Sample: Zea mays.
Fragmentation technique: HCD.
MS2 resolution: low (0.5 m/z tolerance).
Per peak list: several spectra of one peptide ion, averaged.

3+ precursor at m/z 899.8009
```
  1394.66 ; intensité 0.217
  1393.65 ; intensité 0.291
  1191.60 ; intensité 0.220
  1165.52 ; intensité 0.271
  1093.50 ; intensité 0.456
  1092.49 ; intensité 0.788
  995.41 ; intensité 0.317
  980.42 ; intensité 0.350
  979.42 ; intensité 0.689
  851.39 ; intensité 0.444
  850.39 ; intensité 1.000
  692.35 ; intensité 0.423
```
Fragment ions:
y6	692.35
y8 +GT	850.39
y9 +E	979.42
y10 +I	1092.49
y11 +V	1191.60
b9	995.41
b11 +LG	1165.52
b13 +ID	1393.65
y8 isotope	851.39
y9 isotope	980.42
y10 isotope	1093.50
b13 isotope	1394.66
Candidate sequences:
1) NPSNLPWGELGIDLVIEGTGVFVDR (0.90)
Formula: C122H189N31O38 | Matched intensity: 100% | Bonds covered: 8 of 24 | From protein: Glyceraldehyde-3-phosphate dehydrogenase A, chloroplastic (GAPA, P09315) | Protein's organism: Zea mays | Order taken from the database: N1-E9, L10-G11, I12-D13, G18-T19, G20-R25